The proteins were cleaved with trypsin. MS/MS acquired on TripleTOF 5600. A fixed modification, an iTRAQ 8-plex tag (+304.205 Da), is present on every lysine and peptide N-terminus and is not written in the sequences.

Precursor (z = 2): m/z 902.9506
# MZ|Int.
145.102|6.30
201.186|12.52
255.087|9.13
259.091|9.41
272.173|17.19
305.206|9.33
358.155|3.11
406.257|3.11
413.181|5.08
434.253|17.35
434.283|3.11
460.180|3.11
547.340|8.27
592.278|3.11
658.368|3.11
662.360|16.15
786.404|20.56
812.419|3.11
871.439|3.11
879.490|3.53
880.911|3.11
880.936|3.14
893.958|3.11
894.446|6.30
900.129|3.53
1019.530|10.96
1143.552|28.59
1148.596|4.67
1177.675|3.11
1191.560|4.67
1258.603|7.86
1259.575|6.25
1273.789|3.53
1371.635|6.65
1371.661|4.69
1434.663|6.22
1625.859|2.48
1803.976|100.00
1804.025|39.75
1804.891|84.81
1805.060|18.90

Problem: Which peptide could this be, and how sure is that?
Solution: EIDLEDENTAVPR
Conf.: firm
Could also be: none

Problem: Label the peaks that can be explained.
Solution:
- 272.173: y2
- 406.257: a1
- 434.253: b1
- 547.340: b2
- 662.360: b3
- 786.404: y7
- 893.958: p-H2O^2
- 894.446: p-NH3^2
- 1019.530: b6
- 1143.552: y10
- 1258.603: y11
- 1371.661: y12
- 1434.663: b10

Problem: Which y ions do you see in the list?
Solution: y2, y7, y10, y11 and y12.

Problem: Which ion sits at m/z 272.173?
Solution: For m/z 272.173, the assignment is y2: the last 2 residues (PR), charge 1+.